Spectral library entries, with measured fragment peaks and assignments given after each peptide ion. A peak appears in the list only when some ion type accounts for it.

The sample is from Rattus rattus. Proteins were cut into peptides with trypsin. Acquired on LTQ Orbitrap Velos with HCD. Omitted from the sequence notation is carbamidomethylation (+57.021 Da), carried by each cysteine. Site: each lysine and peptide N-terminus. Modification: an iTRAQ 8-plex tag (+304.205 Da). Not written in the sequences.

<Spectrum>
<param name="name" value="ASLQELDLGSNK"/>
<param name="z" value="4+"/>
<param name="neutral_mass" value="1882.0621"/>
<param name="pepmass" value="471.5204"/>
<mz>101.07 102.05 173.13 183.11 201.12 229.12 230.11 240.10 242.15 258.11 305.21 340.15 346.20 348.25 358.16 376.25 435.28 445.27 451.31 463.28 486.22 558.35 565.36 576.36 652.39 691.40 692.39 704.42 709.41 816.43 822.49 833.46 1061.57</mz>
<intensity>16 9 12 7 36 26 5 10 7 15 24 15 12 5 7 66 12 100 49 84 6 18 21 29 9 17 8 28 33 5 6 26 21</intensity>
<assignment>"imm. Q" "imm. E" "internal-SL-28" "internal-SL-18" "internal-SL" "internal-LD" "internal-QE-28" "internal-QE-18" "internal-LQ" "internal-QE" "tag ion" "internal-ELD-18" "y4-18^2" "a1" "internal-ELD" "b1" "a2" "b2-18" "y1" "b2" "internal-QELD" "b3-18" "y2" "b3" "y3" "y4-18" "y4-17" "b4" "y4" "b5-17" "y5" "b5" "b7"</assignment>
</Spectrum>
Estimated probability: 99%

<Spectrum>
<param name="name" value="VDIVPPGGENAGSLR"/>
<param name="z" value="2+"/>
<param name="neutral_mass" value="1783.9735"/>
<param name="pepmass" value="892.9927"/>
<mz>112.09 158.09 175.12 212.10 226.08 244.09 252.13 271.18 288.20 301.12 305.21 309.16 341.15 376.28 404.28 432.26 438.20 455.19 503.30 519.30 526.23 552.24 600.32 604.40 617.33 632.39 860.43 957.47</mz>
<intensity>4 12 29 12 4 6 5 5 4 7 8 5 23 9 31 4 10 7 4 100 4 6 4 4 6 5 4 3</intensity>
<assignment>"imm. R-17" "y1-17" "y1" "internal-PGG" "internal-GGE-18" "internal-GGE" "internal-PPG" "y2-17" "y2" "internal-GEN" "tag ion" "internal-PPGG" "internal-PGGE" "a1" "b1" "y4" "internal-PPGGE" "internal-PGGEN" "y5" "b2" "internal-PGGENA" "internal-PPGGEN" "y6-17" "a3" "y6" "b3" "y9" "y10"</assignment>
</Spectrum>
Estimated probability: 99%

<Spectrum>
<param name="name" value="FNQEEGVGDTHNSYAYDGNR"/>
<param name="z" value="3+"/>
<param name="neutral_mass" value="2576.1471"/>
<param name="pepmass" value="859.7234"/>
<mz>101.07 102.06 110.07 112.09 129.10 136.08 157.10 158.09 175.12 211.12 239.11 252.11 272.14 305.21 329.15 346.18 365.15 424.28 452.28 461.21 566.32 624.27 694.38 695.31 823.42 945.41 952.47 1009.48 1042.42 1059.44</mz>
<intensity>7 7 92 4 7 14 4 12 35 4 14 10 5 10 7 100 7 12 27 5 20 12 15 18 13 16 10 13 7 21</intensity>
<assignment>"imm. Q" "imm. E" "imm. H" "imm. R-17" "internal-GV-28" "imm. Y" "internal-GV" "y1-17" "y1" "internal-TH-28" "internal-TH" "internal-HN" "y2-17" "tag ion" "y3-17" "y3" "internal-NSY" "a1" "b1" "y4" "b2" "y5" "b3" "y6" "b4" "y8" "b5" "b6" "y9-17" "y9"</assignment>
</Spectrum>
Estimated probability: 99%